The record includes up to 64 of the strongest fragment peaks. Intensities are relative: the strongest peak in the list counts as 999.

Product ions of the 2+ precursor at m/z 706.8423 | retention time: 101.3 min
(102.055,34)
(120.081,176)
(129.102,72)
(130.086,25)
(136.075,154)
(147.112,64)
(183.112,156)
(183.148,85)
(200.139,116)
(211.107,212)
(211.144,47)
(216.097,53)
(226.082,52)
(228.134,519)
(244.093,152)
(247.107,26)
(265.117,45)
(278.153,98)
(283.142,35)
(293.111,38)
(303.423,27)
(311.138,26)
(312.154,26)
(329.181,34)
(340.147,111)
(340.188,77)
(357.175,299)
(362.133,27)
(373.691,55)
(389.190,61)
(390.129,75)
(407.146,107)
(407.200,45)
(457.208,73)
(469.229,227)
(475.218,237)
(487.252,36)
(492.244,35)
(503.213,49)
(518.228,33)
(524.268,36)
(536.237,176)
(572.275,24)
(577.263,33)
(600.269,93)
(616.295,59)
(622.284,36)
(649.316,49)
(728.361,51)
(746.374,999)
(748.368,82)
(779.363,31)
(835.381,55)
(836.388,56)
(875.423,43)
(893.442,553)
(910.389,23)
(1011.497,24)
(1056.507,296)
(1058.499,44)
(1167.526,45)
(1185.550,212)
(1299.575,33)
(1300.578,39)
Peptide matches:
* LNEYFPIEEMK (prob. 0.99)
PTMs: none | Formula: C65H97N13O20S | Mass error: +0.5 ppm | Bond coverage: 10 of 10 | Protein match: Thiol oxidation management factor putative acetyltransferase (BATR1942_03385, A0ABN3Z6Q2) | Position in protein: 7-17 | Taxon: Bacillus atrophaeus | Precursor neutral mass: 1411.670 Da | Residues the ladder does not order: none
Fragment annotation: 746.374 (y(6)), 893.442 (y(7)), 228.134 (b(2)), 357.175 (b(3)), 1056.507 (y(8)), 469.229 (PIEE internal), 211.107 (b(2)-NH3), 1185.550 (y(9)), 536.237 (y(4)), 120.081 (immonium F), 136.075 (immonium Y), 244.093 (NE internal), 200.139 (a(2)), 340.147 (b(3)-NH3), 278.153 (y(2)), 600.269 (PIEEM internal), 183.148 (PI-CO internal), 340.188 (PIE internal), 390.129 (EEM internal), 129.102 (y(1)-H2O), 147.112 (y(1)), 389.190 (y(3)-H2O), 373.691 (y(6)++), 216.097 (NE-CO internal), 226.082 (NE-H2O internal), 728.361 (y(6)-H2O), 503.213 (b(4)-NH3), 649.316 (y(5)), 211.144 (PI internal), 407.200 (y(3)), 1167.526 (y(9)-H2O), 265.117 (EY-CO internal), 875.423 (y(7)-H2O), 1300.578 (y(10) isotope), 293.111 (EY internal), 487.252 (FPIE internal), 283.142 (YF-CO internal), 329.181 (a(3)), 102.055 (immonium E), 518.228 (y(4)-H2O), 1299.575 (y(10)), 311.138 (YF internal), 130.086 (y(1)-NH3)

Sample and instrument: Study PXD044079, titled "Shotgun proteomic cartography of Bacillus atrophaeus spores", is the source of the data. The sample was obtained from Bacillus atrophaeus ATCC 9372. Sample details: strain: ATCC 9372; material: spores; extract: SDS-PAGE single band, trypsin digest. Digested with trypsin. Instrument | Q Exactive HF.